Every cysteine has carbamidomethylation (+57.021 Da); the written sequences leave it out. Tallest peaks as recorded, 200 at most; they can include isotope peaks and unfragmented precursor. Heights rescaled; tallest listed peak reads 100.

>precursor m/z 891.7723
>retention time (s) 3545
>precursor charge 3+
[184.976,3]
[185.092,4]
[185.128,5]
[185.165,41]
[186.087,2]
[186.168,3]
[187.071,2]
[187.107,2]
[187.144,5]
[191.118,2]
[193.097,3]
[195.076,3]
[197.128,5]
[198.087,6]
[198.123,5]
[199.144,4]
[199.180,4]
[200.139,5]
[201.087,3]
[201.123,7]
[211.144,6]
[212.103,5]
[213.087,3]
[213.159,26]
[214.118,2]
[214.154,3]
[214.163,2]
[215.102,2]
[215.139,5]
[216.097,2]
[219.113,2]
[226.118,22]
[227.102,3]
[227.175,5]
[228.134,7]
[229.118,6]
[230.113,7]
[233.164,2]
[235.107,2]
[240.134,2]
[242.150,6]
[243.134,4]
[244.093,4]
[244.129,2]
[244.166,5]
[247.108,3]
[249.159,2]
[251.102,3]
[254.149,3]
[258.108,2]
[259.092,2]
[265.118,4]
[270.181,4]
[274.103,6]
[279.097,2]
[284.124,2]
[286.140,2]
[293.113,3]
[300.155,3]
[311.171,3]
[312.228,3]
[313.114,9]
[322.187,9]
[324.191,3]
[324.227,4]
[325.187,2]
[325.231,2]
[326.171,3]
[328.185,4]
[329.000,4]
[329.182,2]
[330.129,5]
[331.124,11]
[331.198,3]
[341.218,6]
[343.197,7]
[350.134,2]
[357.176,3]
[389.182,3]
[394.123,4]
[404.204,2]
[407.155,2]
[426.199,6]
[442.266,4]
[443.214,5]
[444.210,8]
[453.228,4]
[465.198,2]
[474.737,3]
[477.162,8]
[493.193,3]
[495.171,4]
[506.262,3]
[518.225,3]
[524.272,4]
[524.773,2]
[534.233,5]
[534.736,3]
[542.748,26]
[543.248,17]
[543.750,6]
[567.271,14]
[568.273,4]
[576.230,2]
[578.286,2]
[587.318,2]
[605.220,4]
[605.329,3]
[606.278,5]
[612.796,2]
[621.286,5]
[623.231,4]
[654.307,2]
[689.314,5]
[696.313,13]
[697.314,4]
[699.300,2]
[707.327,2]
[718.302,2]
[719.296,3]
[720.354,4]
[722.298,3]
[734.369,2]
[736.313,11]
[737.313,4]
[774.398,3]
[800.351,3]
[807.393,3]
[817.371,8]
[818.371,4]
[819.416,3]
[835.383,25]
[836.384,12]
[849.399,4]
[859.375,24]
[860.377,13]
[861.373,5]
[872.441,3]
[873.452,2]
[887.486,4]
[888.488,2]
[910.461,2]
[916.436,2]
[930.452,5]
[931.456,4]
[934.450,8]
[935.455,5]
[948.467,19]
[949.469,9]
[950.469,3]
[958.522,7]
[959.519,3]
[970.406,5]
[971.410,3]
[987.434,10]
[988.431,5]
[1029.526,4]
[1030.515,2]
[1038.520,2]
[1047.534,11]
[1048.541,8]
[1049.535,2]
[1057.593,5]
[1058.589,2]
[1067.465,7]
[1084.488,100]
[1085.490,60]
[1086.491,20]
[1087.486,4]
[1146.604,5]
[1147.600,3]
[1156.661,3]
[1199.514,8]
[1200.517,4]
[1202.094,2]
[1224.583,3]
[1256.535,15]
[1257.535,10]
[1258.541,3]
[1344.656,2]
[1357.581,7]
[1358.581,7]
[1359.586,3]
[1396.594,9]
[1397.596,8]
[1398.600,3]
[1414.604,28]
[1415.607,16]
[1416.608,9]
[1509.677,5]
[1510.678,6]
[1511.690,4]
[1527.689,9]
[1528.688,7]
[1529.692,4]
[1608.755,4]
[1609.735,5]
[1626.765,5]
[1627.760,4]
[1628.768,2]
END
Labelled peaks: 322.187 [y2+ +FR], 453.228 [y3+ +M], 567.271 [y4+ +N], 696.313 [y5+ +E], 859.375 [y6+ +Y], 987.434 [y7+ +Q], 1084.488 [y8+ +P], 542.748 [y8++], 1199.514 [y9+ +D], 1256.535 [y10+ +G], 1357.581 [y11+ +T], 1414.604 [y12+ +G], 1527.689 [y13+ +I], 1626.765 [y14+ +V], 213.159 [b2+ +IV], 328.185 [b3+ +D], 443.214 [b4+ +D], 606.278 [b5+ +Y], 707.327 [b6+ +T], 835.383 [b7+ +Q], 948.467 [b8+ +L], 1047.534 [b9+ +V], 1146.604 [b10+ +V], 970.406 [y7-NH3+], 1067.465 [y8-NH3+], 534.233 [y8-NH3++], 1396.594 [y12-H2O+], 1509.677 [y13-H2O+], 1608.755 [y14-H2O+], 1609.735 [y14-NH3+], 689.314 [b6-H2O+], 817.371 [b7-H2O+], 930.452 [b8-H2O+], 1029.526 [b9-H2O+], 1030.515 [b9-NH3+], 185.165 [a2+], 578.286 [a5+], 807.393 [a7+], 185.092 [int DP-CO], 187.107 [int VD-CO], 198.087 [int GTG-H2O], 198.123 [int PQ-CO], 199.144 [int VV], 212.103 [int TQ-H2O], 213.087 [int DP], 214.154 [int QL-CO], 215.102 [int VD], 216.097 [int GTG], 226.118 [int PQ], 230.113 [int TQ], 242.150 [int QL], 244.093 [int EN], 247.108 [int YT-H2O], 251.102 [int DY-CO], 265.118 [int YT], 270.181 [int VIG], 274.103 [int TGD], 279.097 [int DY], 293.113 [int YE], 312.228 [int LVV], 325.187 [int TQL-H2O], 329.182 [int IGTG], 330.129 [int VDD], 331.124 [int GTGD], 341.218 [int QLV], 343.197 [int TQL], 389.182 [int PQY], 394.123 [int DDY], 407.155 [int YEN], 442.266 [int TQLV], 493.193 [int VDDY], 495.171 [int DDYT], 506.262 [int YTQL], 518.225 [int PQYE], 186.168 [a2+ M+1], 214.163 [b2+ M+1], 534.736 [y8-NH3++ M+1], 543.248 [y8++ M+1], 543.750 [y8++ M+2], 568.273 [y4+ M+1], 697.314 [y5+ M+1], 818.371 [b7-H2O+ M+1], 836.384 [b7+ M+1], 860.377 [y6+ M+1], 861.373 [y6+ M+2], 931.456 [b8-H2O+ M+1], 949.469 [b8+ M+1], 950.469 [b8+ M+2], 971.410 [y7-NH3+ M+1], 988.431 [y7+ M+1], 1048.541 [b9+ M+1], 1085.490 [y8+ M+1], 1086.491 [y8+ M+2], 1087.486 [y8+ M+3], 1147.600 [b10+ M+1], 1200.517 [y9+ M+1], 1257.535 [y10+ M+1], 1258.541 [y10+ M+2], 1358.581 [y11+ M+1], 1359.586 [y11+ M+2], 1397.596 [y12-H2O+ M+1], 1398.600 [y12-H2O+ M+2], 1415.607 [y12+ M+1], 1416.608 [y12+ M+2], 1510.678 [y13-H2O+ M+1], 1511.690 [y13-H2O+ M+2], 1528.688 [y13+ M+1], 1529.692 [y13+ M+2], 1627.760 [y14+ M+1], 1628.768 [y14+ M+2]
Match: IVDDYTQLVVIGTGDPQYENMFR 99%
Mods: none; Molecular formula: C119H181N29O39S; Precursor mass error: +5.9 ppm; Cleavages seen: 20 of 22; Protein match: Glycogen synthase (glgA_2, A0AAQ2UBS0); Protein positions: 323-345; Measured neutral mass: 2672.295 Da; Order not shown by the fragments: I1-V2, F22-R23

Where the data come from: The material is from Roseburia intestinalis L1-82. Experimental condition: strain: L1-82; genome: PRJNA30005; medium: YCFA with 0.5% glucose; time: mid-exponential phase. The protein sample was treated with trypsin for digestion. Acquisition: HCD on Q Exactive.